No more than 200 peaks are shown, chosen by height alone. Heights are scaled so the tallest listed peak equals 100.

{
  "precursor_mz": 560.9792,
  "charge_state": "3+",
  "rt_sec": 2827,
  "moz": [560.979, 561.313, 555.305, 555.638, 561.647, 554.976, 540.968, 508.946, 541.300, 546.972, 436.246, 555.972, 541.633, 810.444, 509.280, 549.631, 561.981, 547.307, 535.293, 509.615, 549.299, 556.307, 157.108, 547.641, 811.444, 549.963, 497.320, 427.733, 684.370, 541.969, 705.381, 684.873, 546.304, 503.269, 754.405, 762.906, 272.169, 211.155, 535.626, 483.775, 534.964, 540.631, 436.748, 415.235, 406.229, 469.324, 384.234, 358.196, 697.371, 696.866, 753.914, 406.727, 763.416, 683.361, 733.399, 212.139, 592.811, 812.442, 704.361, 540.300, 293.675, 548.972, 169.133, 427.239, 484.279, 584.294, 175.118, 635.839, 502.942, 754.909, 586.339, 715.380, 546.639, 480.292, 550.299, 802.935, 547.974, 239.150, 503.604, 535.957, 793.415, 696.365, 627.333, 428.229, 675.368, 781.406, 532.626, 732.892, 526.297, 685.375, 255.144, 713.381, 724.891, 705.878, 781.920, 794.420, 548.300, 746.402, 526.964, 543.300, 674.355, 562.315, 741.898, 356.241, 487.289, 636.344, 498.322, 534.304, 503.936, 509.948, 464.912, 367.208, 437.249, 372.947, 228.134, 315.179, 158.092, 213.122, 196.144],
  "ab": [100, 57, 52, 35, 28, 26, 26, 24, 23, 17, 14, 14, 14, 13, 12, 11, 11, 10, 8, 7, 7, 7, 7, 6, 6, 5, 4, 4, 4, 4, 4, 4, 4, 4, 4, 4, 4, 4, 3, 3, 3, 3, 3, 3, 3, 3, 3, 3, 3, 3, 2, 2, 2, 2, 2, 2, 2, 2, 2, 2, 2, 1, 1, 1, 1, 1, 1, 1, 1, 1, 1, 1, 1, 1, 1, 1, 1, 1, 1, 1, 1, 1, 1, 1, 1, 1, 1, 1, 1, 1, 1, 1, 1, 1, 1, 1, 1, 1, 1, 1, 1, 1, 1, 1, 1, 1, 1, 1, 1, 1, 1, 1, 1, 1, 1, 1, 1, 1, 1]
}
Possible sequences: {"RVQLPTDRETGRPR": 0.99}
Theoretical neutral mass: 1679.9179 Da | Precursor mass error: -1.3 ppm | Explained intensity: 70% | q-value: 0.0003 | Measured neutral mass: 1679.916 Da
What each peak is: y1 = 175.118 | y2 = 272.169 | y5 = 586.339 | y5^2 = 293.675 | y6 = 715.380 | y6^2 = 358.196 | y7^2 = 436.246 | y10^2 = 592.811 | y12^2 = 713.381 | y13^2 = 762.906 | y13^3 = 508.946 | b3 = 384.234 | b4 = 497.320 | b7 = 810.444 | b8^2 = 483.775 | b9^2 = 548.300 | b11^2 = 627.333 | b12^2 = 705.381 | b13^2 = 753.914 | y1-H2O = 157.108 | y1-NH3 = 158.092 | y2-NH3 = 255.144 | y6-H2O = 697.371 | y7-H2O^2 = 427.239 | y7-NH3^2 = 427.733 | y10-NH3^2 = 584.294 | y13-NH3^2 = 754.405 | b2-NH3 = 239.150 | b3-NH3 = 367.208 | b4-NH3 = 480.292 | b7-NH3 = 793.415 | b12-H2O^2 = 696.365 | b12-NH3^2 = 696.866 | a3 = 356.241 | a4 = 469.324 | precursor-H2O^3 = 554.976 | precursor-NH3^3 = 555.305 | precursor^3 = 560.979 | int. VQ = 228.134 | int. TGR = 315.179 | y7^2 M+1 = 436.748 | y7^2 M+2 = 437.249 | b8^2 M+1 = 484.279 | b4 M+1 = 498.322 | y13^3 M+1 = 509.280 | y13^3 M+2 = 509.615 | y13^3 M+3 = 509.948 | precursor-NH3^3 M+1 = 555.638 | precursor-NH3^3 M+2 = 555.972 | precursor-NH3^3 M+3 = 556.307 | precursor^3 M+1 = 561.313 | precursor^3 M+2 = 561.647 | precursor^3 M+3 = 561.981 | b12^2 M+1 = 705.878 | y13-NH3^2 M+1 = 754.909 | b7-NH3 M+1 = 794.420 | b7 M+1 = 811.444 | b7 M+2 = 812.442

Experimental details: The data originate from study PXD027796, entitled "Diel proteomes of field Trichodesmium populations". Conditions of this sample: organism: Trichodesmium; material: colonies of mixed morphology; setting: open ocean surface, subtropical Atlantic; extract: SDS protein extract, tryptic digest. For digestion, trypsin was used. Data acquired on Q Exactive HF.